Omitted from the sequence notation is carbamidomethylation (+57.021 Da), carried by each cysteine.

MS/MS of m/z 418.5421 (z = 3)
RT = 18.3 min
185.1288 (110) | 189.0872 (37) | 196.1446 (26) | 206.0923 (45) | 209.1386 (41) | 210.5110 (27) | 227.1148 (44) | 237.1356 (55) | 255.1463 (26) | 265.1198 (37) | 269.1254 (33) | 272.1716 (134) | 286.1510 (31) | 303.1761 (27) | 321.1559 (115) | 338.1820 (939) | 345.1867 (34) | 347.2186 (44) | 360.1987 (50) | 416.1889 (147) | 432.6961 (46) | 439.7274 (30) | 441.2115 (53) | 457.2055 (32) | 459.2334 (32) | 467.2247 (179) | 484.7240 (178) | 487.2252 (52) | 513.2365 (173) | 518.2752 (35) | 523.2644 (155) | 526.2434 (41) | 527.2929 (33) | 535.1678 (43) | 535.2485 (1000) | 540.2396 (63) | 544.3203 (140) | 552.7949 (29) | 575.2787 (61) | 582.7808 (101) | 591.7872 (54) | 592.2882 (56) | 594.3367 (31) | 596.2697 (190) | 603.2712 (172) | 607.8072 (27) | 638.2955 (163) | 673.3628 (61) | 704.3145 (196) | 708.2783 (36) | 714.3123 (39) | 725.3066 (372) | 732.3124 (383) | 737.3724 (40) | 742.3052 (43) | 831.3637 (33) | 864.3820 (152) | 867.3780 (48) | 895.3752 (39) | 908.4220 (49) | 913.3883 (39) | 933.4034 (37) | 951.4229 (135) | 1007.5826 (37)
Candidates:
1. ALTSREEEYR 0.99
Mass error: -0.2 ppm; Bonds covered: 8 of 9; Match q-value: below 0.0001; Species: Leishmania mexicana; Precursor neutral mass: 1252.604 Da; Order taken from the database: Y9-R10
Marked peaks:
  185.1288 b2
  189.0872 internal TS
  286.1510 internal RE
  321.1559 y2-NH3
  338.1820 y2
  345.1867 internal TSR
  432.6961 y6-NH3^2
  441.2115 y6^2
  467.2247 y3
  484.7240 y7^2
  526.2434 y8-H2O^2
  535.2485 y8^2
  582.7808 y9-H2O^2
  591.7872 y9^2
  592.2882 y9^2+i
  596.2697 y4
  708.2783 y5-NH3
  725.3066 y5
  864.3820 y6-NH3
  951.4229 y7-NH3

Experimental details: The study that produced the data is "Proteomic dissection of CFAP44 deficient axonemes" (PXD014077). Sampled organism(s): Leishmania mexicana MHOM/GT/2001/U1103. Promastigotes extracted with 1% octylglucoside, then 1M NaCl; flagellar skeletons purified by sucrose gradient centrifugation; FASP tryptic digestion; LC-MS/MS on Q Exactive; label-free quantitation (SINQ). Experimental condition: strain: MHOM/GT/2001/U1103 Cas9 T7; material: flagellar skeletons (axonemes) of promastigotes; genotype: parental (Cas9 T7); extract: detergent- and salt-insoluble flagellar skeleton fraction. The digestion used trypsin. The spectra come from Q Exactive, and fragmentation was by HCD.